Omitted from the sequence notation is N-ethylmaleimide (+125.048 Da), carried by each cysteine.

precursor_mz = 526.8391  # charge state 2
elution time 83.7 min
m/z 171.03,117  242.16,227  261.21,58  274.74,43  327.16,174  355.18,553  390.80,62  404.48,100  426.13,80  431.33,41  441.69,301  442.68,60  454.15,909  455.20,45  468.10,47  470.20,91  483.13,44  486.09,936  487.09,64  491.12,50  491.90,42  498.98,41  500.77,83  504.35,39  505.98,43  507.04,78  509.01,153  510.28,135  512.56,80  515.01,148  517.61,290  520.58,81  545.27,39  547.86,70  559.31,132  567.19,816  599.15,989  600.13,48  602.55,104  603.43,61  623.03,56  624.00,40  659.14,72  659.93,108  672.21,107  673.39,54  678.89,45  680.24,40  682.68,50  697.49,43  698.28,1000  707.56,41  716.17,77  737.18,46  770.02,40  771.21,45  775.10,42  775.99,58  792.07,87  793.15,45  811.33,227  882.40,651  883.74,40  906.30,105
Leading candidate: LGAVIIPKEL (favoured); else LGAIVIPKEL (outside chance)
The order of two neighbouring residues is in doubt.
Neutral mass: 1051.664 Da
Assigned peaks (first sequence):
ion	m/z
b2	171.03
b3	242.16
a5	426.13
y8 2+	441.69
b5	454.15
b5 isotope	455.20
y4-H2O	468.10
y9 2+	470.20
y4	486.09
y4 isotope	487.09
precursor-H2O 2+	517.61
b6	567.19
y5	599.15
y5 isotope	600.13
y7	811.33
y8	882.40

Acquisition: Protein cleavage by trypsin. Fragment spectra were generated by CID and measured on Orbitrap Fusion Lumos. MS2 resolution: low (0.5 m/z tolerance).